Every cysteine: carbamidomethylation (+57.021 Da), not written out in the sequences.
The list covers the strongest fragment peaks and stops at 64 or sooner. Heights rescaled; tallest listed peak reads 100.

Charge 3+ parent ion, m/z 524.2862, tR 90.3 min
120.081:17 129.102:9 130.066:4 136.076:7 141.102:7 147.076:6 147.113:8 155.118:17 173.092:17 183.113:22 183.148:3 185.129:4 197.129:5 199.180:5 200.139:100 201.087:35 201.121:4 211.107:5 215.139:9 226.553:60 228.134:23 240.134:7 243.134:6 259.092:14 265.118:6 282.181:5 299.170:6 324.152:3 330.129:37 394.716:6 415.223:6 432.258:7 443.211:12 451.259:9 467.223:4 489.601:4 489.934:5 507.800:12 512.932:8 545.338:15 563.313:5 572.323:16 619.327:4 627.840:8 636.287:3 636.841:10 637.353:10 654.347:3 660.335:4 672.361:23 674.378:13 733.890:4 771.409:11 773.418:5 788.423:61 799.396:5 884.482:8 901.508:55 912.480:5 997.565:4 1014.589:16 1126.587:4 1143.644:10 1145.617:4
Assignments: 147.113 (y1+), 432.258 (y3+), 545.338 (y4+), 674.378 (y5+), 788.423 (y6+), 394.716 (y6++), 901.508 (y7+), 451.259 (y7++), 1014.589 (y8+), 507.800 (y8++), 1143.644 (y9+), 572.323 (y9++), 636.841 (y10++), 672.361 (y11++), 228.134 (b2+), 299.170 (b3+), 129.102 (y1-H2O+), 130.066 (y2-NH3++), 415.223 (y3-NH3+), 771.409 (y6-NH3+), 884.482 (y7-NH3+), 997.565 (y8-NH3+), 563.313 (y9-H2O++), 627.840 (y10-H2O++), 211.107 (b2-NH3+), 200.139 (a2+), 173.092 (internal AE-CO), 185.129 (internal LA), 201.087 (internal AE), 215.139 (internal EI-CO), 243.134 (internal EI), 259.092 (internal EE), 330.129 (internal AEE), 443.211 (internal LAEE)
Best match: NLAEEIINELREK - high
PTMs: none
Matched intensity: 70%
Protein: GMP synthase [glutamine-hydrolyzing] (guaA, H9UA61)
Organism: Fervidobacterium pennivorans

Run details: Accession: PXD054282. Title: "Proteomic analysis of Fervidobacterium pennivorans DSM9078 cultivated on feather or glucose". Species sampled: Fervidobacterium pennivorans DSM 9078. Recorded for this sample: strain: DSM 9078; genome: CP003260. Cleaved with trypsin. MS/MS acquired on Orbitrap Exploris 480.